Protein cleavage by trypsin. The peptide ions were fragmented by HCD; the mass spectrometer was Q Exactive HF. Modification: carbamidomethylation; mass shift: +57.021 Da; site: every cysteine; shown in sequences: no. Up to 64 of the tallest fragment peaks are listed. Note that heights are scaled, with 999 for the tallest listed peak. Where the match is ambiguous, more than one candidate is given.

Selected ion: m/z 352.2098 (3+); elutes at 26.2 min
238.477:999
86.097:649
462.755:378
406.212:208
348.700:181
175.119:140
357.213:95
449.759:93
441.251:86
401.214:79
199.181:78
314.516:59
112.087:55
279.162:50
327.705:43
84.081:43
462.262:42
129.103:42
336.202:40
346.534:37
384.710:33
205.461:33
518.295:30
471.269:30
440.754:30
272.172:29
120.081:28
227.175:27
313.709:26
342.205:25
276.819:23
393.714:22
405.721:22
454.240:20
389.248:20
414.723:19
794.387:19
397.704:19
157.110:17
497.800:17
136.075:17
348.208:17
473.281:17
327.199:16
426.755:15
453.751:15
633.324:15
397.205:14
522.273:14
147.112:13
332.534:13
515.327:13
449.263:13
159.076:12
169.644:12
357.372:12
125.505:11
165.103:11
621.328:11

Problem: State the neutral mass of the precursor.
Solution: The value is 1053.608 Da, the product of (m/z − 1.00728) and 3.

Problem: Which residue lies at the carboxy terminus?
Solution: R, arginine.

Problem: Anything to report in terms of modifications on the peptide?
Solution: No modifications to list.

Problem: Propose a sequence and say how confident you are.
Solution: IIDRRPER (confidence 99%)

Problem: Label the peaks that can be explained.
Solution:
y1: 175.119
y3: 401.214
y4^2: 279.162
y5^2: 357.213
y5^3: 238.477
y6^2: 414.723
y6^3: 276.819
y7^2: 471.269
y7^3: 314.516
b2: 227.175
b3: 342.205
b5^2: 327.705
b7^2: 440.754
y1-H2O: 157.110
y5-H2O^2: 348.208
y5-NH3^2: 348.700
y6-H2O^2: 405.721
y6-NH3^2: 406.212
y7-H2O^2: 462.262
y7-NH3^2: 462.755
a2: 199.181
p-NH3^3: 346.534
imm(L/I): 86.097
imm(R-NH3): 112.087